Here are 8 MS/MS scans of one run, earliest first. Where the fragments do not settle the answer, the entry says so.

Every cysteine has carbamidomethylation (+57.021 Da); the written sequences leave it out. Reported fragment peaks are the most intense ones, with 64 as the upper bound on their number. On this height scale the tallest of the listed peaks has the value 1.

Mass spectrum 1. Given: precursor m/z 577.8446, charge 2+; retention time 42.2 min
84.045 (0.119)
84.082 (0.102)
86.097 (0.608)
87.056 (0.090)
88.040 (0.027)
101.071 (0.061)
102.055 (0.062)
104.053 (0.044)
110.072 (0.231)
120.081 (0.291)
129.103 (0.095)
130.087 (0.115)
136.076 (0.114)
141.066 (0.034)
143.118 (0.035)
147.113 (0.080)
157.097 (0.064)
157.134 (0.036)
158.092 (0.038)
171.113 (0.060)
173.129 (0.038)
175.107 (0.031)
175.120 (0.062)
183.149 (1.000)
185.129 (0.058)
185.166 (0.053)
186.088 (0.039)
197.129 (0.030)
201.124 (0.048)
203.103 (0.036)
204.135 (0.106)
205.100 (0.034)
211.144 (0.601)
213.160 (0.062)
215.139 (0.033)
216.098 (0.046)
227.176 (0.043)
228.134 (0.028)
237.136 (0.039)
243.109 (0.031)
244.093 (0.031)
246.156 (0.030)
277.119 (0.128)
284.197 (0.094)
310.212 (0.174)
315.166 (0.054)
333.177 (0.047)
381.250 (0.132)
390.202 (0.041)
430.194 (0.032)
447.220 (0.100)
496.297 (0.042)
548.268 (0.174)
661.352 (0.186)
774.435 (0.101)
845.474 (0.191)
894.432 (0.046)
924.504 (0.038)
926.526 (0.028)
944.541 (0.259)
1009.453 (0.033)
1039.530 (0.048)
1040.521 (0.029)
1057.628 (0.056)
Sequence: unknown

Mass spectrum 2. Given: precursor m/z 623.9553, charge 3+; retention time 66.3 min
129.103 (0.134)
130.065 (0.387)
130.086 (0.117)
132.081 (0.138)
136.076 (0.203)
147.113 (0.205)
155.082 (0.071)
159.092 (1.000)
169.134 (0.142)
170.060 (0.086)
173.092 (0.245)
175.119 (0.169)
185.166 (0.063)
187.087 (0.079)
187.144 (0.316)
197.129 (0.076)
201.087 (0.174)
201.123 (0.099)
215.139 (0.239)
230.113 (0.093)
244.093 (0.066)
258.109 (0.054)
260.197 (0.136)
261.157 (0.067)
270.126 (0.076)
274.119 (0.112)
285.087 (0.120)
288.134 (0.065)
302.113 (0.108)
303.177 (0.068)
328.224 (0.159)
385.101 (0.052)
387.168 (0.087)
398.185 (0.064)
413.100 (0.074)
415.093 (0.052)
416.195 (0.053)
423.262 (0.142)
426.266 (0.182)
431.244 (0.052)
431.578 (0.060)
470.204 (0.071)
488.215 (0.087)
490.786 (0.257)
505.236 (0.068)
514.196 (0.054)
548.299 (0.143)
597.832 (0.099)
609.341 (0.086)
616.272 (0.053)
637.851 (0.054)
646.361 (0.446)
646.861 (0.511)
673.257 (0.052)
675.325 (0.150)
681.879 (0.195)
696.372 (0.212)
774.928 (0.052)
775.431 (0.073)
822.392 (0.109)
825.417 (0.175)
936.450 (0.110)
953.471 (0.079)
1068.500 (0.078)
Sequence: no confident match

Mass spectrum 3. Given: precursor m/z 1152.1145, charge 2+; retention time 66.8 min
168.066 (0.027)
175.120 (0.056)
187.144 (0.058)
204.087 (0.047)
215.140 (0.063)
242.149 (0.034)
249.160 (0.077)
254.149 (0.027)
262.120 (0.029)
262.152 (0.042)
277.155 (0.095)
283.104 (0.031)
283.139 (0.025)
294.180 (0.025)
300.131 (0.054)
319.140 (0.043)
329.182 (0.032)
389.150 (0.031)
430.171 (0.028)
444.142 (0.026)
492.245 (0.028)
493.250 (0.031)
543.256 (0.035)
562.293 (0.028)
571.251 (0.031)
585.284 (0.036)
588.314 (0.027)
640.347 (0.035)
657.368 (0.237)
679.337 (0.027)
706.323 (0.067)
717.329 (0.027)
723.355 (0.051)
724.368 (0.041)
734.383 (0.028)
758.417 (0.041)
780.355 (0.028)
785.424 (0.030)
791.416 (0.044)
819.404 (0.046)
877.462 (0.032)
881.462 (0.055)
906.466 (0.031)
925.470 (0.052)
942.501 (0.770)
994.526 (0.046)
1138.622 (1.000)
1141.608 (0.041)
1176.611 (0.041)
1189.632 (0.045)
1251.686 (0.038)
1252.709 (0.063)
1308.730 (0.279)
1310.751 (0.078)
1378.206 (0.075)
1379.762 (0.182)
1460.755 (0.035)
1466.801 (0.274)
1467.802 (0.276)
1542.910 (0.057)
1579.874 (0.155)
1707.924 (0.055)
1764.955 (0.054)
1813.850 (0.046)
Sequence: no reliable match

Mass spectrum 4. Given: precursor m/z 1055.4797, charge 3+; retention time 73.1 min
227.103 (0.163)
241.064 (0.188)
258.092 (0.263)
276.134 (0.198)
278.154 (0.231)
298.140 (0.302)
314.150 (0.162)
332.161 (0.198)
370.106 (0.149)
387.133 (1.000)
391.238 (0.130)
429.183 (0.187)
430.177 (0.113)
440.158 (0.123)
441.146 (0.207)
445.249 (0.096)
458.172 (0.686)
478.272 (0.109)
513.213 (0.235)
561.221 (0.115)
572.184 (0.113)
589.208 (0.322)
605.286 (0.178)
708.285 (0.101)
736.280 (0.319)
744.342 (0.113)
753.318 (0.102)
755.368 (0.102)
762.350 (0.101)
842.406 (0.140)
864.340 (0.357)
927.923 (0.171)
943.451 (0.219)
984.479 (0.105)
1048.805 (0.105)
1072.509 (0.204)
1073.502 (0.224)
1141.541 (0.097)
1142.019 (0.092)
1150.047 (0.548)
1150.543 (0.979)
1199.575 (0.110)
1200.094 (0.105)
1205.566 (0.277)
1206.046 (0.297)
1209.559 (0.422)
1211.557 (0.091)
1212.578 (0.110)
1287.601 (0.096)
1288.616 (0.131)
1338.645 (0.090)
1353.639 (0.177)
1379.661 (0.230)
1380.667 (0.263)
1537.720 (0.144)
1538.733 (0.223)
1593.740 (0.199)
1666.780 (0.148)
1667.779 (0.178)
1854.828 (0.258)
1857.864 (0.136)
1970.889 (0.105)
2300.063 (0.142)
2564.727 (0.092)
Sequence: unknown

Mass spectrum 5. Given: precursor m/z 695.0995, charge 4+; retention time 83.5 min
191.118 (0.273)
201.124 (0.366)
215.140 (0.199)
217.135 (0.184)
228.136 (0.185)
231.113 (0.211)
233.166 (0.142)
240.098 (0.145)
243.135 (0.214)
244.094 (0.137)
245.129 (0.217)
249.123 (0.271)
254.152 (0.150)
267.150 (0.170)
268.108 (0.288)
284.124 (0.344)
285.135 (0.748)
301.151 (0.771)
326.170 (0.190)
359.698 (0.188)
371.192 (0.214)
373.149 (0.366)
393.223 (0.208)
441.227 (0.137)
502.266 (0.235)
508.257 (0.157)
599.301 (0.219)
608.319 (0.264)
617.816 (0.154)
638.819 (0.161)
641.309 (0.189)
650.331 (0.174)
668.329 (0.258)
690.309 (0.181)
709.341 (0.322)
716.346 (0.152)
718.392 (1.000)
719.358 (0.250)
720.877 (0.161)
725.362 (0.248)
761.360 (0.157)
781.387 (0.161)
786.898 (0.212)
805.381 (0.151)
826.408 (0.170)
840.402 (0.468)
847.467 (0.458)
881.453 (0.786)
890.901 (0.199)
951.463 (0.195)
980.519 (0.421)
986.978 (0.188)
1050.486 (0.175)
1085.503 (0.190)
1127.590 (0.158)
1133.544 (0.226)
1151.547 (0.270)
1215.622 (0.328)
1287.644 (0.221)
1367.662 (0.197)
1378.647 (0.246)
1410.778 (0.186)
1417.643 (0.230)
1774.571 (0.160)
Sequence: not identified

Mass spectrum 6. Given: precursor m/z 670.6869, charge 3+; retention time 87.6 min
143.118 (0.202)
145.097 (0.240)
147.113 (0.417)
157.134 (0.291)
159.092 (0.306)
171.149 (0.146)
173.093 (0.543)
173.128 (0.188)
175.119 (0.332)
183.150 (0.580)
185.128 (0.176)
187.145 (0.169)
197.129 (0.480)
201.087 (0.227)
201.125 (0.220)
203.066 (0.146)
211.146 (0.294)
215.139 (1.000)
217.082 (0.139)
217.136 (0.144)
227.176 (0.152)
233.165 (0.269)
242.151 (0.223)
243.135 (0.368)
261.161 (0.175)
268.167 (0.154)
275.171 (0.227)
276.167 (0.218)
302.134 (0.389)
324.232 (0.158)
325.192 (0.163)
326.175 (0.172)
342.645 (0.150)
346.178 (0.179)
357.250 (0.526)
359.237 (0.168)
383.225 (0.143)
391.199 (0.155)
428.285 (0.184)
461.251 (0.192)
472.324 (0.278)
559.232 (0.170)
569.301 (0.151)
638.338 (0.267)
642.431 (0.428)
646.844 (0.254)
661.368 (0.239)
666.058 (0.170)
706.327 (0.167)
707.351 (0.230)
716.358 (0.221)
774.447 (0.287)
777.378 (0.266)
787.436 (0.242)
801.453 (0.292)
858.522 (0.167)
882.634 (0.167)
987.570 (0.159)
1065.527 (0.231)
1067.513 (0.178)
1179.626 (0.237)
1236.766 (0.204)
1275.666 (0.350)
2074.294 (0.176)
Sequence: no peptide assigned

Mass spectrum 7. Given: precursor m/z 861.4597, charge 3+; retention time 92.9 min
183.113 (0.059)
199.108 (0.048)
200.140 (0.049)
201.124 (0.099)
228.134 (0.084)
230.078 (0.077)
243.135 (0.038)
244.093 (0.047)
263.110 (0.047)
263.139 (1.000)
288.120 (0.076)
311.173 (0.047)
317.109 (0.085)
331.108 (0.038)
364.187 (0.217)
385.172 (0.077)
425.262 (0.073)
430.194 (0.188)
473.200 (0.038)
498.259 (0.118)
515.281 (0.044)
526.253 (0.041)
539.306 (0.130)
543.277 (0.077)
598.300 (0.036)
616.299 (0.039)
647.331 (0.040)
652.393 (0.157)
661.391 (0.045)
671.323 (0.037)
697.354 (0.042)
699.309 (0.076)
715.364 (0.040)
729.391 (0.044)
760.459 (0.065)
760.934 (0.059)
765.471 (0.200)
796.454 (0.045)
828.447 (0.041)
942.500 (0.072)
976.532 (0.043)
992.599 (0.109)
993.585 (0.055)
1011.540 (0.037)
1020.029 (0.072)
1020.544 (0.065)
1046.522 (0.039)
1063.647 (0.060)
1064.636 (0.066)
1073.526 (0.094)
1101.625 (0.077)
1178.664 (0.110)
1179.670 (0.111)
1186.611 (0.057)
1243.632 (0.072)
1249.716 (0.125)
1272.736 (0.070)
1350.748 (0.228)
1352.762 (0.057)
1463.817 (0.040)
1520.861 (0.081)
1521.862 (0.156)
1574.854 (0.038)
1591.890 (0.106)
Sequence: none found
A peptide near this m/z would explain some peaks: LSDNISCTVAGITADANILINHLR, charge 3, m/z 861.12; its peaks: 201.124 (b2) | 425.262 (y3) | 430.194 (b4) | 539.306 (y4) | 543.277 (b5) | 652.393 (y5) | 765.471 (y6) | 992.599 (y8) | 1178.664 (y10) | 1350.748 (y12) | 1520.861 (y14) | 1591.890 (y15)

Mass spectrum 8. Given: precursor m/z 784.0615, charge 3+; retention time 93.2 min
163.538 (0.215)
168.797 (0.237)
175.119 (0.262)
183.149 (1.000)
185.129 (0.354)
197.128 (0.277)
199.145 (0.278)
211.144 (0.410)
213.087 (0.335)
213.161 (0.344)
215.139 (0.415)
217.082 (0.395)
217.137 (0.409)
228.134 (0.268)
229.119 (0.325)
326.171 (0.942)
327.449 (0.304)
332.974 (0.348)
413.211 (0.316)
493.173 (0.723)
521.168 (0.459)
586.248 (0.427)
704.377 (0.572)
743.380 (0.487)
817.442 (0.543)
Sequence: no confident match

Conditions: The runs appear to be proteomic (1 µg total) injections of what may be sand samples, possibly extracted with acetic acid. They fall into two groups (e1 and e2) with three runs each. Digestion: trypsin. Fragmentation was carried out by HCD.